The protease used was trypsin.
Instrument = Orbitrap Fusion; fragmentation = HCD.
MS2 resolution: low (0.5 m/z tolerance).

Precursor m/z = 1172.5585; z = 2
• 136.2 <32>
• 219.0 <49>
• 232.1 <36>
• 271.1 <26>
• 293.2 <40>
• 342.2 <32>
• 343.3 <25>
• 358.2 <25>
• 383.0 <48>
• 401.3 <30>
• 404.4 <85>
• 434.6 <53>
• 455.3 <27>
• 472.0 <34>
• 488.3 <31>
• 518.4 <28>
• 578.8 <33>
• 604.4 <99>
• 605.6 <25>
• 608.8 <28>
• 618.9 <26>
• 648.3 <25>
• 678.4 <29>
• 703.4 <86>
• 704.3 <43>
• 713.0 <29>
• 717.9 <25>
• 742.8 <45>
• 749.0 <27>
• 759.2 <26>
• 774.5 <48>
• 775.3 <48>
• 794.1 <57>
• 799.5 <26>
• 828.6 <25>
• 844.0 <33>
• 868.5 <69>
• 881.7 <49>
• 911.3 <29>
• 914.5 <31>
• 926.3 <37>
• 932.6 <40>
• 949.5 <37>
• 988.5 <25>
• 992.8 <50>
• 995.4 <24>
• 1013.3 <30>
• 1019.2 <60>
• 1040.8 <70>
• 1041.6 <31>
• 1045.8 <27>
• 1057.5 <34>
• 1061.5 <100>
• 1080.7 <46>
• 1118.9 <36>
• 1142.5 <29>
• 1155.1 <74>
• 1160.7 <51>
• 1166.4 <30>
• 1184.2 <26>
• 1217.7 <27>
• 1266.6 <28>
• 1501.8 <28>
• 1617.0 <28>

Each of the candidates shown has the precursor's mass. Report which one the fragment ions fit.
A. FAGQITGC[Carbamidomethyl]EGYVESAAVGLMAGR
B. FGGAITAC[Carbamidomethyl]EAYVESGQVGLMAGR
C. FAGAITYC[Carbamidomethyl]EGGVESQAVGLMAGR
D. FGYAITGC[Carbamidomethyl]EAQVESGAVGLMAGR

Choice A, FAGQITGC[Carbamidomethyl]EGYVESAAVGLMAGR.

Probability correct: 0.99
Annotation: y2 232.1; y6 604.4; y7 703.4; y8 774.5; y10 932.6; y11 1061.5; y12 1160.7; y18++ 914.5; b2 219.0; b4 404.4; y9-NH3 828.6; b12-NH3 1266.6; imm(Y) 136.2; y6 isotope 605.6; y7 isotope 704.3